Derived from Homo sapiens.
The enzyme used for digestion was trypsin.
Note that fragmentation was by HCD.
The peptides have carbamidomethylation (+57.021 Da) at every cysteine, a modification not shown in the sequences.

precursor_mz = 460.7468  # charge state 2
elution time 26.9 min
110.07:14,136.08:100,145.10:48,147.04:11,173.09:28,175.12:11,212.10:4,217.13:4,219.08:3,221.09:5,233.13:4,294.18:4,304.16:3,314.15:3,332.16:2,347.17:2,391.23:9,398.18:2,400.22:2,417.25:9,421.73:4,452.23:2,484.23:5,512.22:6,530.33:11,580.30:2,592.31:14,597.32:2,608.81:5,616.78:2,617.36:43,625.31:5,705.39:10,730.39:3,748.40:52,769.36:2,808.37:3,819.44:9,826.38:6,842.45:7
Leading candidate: TAMSLIER (0.99)
PTMs: none
Precursor mass error: -0.7 ppm
Intensity explained: 49%
Cleavages seen: 7 of 7
Precursor neutral mass: 919.479 Da
Ions assigned:
110.07:14 <?>,136.08:100 <?>,145.10:48 <a2>,147.04:11 <?>,173.09:28 <b2>,175.12:11 <y1>,212.10:4 <?>,217.13:4 <?>,219.08:3 <internal MS>,221.09:5 <?>,233.13:4 <?>,294.18:4 <?>,304.16:3 <y2>,314.15:3 <internal MSL-H2O>,332.16:2 <internal MSL>,347.17:2 <?>,391.23:9 <?>,398.18:2 <?>,400.22:2 <y3-NH3>,417.25:9 <y3>,421.73:4 <?>,452.23:2 <?>,484.23:5 <?>,512.22:6 <?>,530.33:11 <y4>,580.30:2 <?>,592.31:14 <?>,597.32:2 <?>,608.81:5 <?>,616.78:2 <?>,617.36:43 <y5>,625.31:5 <?>,705.39:10 <?>,730.39:3 <y6-H2O>,748.40:52 <y6>,769.36:2 <?>,808.37:3 <?>,819.44:9 <y7>,826.38:6 <?>,842.45:7 <?>